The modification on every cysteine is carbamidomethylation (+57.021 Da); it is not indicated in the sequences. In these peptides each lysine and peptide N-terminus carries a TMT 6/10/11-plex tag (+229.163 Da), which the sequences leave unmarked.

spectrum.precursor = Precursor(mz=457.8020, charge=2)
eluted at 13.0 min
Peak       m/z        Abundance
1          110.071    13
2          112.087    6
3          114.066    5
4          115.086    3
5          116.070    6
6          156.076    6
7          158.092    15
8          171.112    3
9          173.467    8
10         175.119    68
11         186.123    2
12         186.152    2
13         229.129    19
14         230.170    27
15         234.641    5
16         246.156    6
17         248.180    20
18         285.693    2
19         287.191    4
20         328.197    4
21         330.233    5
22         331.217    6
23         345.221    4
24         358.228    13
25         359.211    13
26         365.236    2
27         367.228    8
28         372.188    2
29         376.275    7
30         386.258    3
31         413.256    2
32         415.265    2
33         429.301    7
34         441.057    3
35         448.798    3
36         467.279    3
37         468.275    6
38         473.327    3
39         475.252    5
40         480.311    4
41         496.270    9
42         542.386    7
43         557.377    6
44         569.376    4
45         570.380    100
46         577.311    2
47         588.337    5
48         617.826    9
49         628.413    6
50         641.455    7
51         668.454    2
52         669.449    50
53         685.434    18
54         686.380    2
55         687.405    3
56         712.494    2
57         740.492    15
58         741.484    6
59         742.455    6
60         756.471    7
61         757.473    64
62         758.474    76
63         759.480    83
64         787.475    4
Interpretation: GAVLVAR (90%)
Mods: only the fixed ones
Molecular formula: C38[13C]4H76N11[15N]O10
Calculated mass: 913.5912 Da
Precursor mass error: -1.9 ppm
Bond coverage: 5 of 6
Protein match: Clustered mitochondria protein homolog (CLU1, G0S6Y4)
Taxon: Chaetomium thermophilum
Measured neutral mass: 913.589 Da
What each peak is:
ion	m/z
immonium R-NH3	112.087
y1-NH3+	158.092
y1+	175.119
y2-NH3+	229.129
tag ion	230.170
y2+	246.156
b1+	287.191
y3-NH3+	328.197
a2+	330.233
y3+	345.221
b2+	358.228
a3+	429.301
precursor-H2O++	448.798
a4+	542.386
y5+	557.377
b4+	570.380
y6+	628.413
a5+	641.455
b5+	669.449
a6+	712.494
b6+	740.492

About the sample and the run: The sample was sourced from Thermochaetoides thermophila. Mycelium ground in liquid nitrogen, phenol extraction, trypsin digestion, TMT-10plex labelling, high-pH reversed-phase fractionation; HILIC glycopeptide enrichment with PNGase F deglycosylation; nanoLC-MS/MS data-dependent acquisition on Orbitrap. Sample details: strain: CGMCC 3.17990; material: mycelium; medium: CCM medium; time: 3 days growth; temperature: 30, 50 and 55 °C mixed in one TMT set; fraction: 6. Digestion was done with trypsin. The instrument was Q Exactive Plus, and the fragmentation method was HCD.